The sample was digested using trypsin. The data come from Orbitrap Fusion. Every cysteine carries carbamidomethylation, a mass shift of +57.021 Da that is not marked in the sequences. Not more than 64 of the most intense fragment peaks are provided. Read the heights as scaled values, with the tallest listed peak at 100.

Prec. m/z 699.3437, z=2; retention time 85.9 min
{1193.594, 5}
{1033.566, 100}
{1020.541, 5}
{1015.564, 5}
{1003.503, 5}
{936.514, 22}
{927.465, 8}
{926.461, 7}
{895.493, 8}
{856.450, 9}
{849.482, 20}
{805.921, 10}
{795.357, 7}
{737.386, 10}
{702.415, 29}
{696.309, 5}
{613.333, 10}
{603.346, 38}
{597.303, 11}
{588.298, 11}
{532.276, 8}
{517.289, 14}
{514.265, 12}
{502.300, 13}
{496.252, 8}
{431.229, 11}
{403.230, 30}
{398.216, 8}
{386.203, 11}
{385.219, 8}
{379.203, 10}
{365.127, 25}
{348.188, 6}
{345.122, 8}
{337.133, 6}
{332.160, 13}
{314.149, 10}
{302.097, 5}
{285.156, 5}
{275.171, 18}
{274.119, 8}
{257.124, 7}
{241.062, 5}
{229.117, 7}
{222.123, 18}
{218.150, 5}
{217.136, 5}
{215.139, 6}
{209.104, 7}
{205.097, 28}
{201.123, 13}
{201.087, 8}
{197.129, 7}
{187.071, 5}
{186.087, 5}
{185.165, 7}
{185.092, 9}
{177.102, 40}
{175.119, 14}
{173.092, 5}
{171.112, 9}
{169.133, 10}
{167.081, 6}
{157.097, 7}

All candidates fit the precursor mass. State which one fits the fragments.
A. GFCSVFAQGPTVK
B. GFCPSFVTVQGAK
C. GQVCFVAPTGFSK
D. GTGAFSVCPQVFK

Choice B, GFCPSFVTVQGAK.

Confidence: confident, 99%
Peak annotations: 218.150 [y_2], 275.171 [y_3], 403.230 [y_4], 502.300 [y_5], 603.346 [y_6], 702.415 [y_7], 849.482 [y_8], 936.514 [y_9], 1033.566 [y_10], 517.289 [y_10^2], 1193.594 [y_11], 597.303 [y_11^2], 205.097 [b_2], 365.127 [b_3], 795.357 [b_7], 201.123 [y_2-NH3], 385.219 [y_4-H2O], 386.203 [y_4-NH3], 1015.564 [y_10-H2O], 588.298 [y_11-H2O^2], 177.102 [a_2], 337.133 [a_3], 157.097 [PS-CO internal], 167.081 [PS-H2O internal], 185.092 [PS internal], 186.087 [QG internal], 257.124 [QGA internal], 285.156 [VQG internal], 314.149 [PSF-H2O internal], 332.160 [PSF internal], 345.122 [CPS internal], 431.229 [PSFV internal], 532.276 [PSFVT internal]